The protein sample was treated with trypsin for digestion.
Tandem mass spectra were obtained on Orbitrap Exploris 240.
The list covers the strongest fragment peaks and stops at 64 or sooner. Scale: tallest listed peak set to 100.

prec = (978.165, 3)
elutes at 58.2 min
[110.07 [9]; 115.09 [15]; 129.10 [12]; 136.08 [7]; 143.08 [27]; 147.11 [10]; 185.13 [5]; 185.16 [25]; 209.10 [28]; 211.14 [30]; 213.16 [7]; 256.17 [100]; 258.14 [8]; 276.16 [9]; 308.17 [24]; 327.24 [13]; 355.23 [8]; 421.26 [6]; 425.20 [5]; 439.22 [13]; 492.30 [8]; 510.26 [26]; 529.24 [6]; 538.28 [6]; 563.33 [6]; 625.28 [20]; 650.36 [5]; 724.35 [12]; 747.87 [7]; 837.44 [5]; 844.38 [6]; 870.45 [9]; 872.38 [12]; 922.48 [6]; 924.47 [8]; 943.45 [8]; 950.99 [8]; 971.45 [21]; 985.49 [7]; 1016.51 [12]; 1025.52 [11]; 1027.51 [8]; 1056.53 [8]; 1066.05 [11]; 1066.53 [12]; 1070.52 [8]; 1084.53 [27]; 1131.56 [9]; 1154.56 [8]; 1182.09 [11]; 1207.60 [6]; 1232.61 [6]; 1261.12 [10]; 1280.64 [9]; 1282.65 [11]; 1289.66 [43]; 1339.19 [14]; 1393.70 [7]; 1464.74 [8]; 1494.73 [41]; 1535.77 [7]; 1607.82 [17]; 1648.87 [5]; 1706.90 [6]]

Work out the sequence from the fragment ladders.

Precursor neutral mass is 2931.473 Da (m/z 978.165, charge state 3+).

y ladder (C-terminus first), start = water + proton (19.018):
y1 147.11: +128.09 = K
y2 276.16: +129.05 = E
y3 439.22: +163.06 = Y
y4 510.26: +71.04 = A
y5 625.28: +115.02 = D
y6 724.35: +99.07 = V
y7 837.44: +113.09 = L/I
y8 924.47: +87.03 = S
y9 1025.52: +101.05 = T
y10 1154.56: +129.04 = E
y11 1282.65: +128.09 = K
y13 1494.73: +212.08 = perhaps D + P (order unknown)
y14 1607.82: +113.09 = L/I
y15 1706.90: +99.08 = V
Step from the final y ion to the whole peptide (MH+): 1225.58 = a stretch that the mass alone does not identify

Start at 1.007 (a proton) and follow the b series from the N-terminus:
b2 143.08: +142.07 = maybe A + A
b3 256.17: +113.09 = L/I
b4 355.23: +99.06 = V

b 355.23 plus y 1706.90 differs from the neutral mass plus two protons by 871.36 = a stretch that the mass alone does not identify

Together the steps give [142.07]LV[871.36]VL[212.08]KETSLVDAYEK, with each open stretch written as its mass. Mass does not tell L from I, so L stands for either.

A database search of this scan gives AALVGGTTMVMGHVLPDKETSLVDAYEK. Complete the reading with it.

Gap 142.07 -> AA (142.074)
Gap 871.36 -> GGTTMVMGH (871.368)
Gap 212.08 -> PD (212.080)
Its calculated mass is 2931.472 Da, and the precursor gives 2931.473.

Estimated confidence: 99%
Peak annotations:
147.11 y1+
276.16 y2+
439.22 y3+
510.26 y4+
625.28 y5+
724.35 y6+
837.44 y7+
924.47 y8+
1025.52 y9+
1154.56 y10+
1282.65 y11+
1494.73 y13+
747.87 y13++
1607.82 y14+
1706.90 y15+
922.48 y16++
950.99 y17++
1016.51 y18++
1066.05 y19++
1131.56 y20++
1182.09 y21++
1232.61 y22++
1261.12 y23++
143.08 b2+
256.17 b3+
355.23 b4+
1393.70 b27++
129.10 y1-H2O+
258.14 y2-H2O+
115.09 a2+
327.24 a4+
185.13 internal-AL
185.16 internal-LV-CO
211.14 internal-LP
213.16 internal-LV
425.20 internal-VMGH
110.07 Imm-H
136.08 Imm-Y